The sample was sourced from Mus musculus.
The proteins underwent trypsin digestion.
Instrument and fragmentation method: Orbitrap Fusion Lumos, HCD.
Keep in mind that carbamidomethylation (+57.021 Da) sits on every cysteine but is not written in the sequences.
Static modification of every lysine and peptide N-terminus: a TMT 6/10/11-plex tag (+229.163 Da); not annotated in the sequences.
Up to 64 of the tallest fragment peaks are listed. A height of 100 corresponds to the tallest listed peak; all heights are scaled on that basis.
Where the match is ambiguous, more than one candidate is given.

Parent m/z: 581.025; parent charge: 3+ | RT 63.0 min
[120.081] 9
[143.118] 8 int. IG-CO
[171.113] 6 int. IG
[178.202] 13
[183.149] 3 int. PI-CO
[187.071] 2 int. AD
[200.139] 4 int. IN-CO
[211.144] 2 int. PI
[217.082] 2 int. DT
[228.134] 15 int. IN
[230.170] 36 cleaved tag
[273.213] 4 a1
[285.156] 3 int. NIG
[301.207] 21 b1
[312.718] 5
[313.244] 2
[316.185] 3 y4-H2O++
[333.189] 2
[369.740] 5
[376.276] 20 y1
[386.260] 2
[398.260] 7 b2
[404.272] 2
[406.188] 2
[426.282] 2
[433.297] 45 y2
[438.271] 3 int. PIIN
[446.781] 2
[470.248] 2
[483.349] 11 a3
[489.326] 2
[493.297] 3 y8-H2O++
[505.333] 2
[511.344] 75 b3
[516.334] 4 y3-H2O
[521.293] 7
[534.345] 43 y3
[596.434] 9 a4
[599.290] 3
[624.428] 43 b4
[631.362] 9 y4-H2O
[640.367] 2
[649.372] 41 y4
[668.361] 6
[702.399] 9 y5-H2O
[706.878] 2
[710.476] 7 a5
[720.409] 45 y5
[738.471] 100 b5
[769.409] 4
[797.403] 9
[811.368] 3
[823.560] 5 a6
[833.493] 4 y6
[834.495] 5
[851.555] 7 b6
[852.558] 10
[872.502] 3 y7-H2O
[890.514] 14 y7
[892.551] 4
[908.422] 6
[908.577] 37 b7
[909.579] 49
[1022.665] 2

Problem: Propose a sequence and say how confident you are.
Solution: APIINIGIADTGK
Confidence in the match: very strong, 99%

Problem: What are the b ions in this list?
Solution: b1, b2, b3, b4, b5, b6 and b7.

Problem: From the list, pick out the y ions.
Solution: y1, y2, y3, y4, y5, y6 and y7.

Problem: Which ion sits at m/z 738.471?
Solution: Ion: b5. m/z: 738.471. Corresponds to the first 5 residues (APIIN), charge 1+.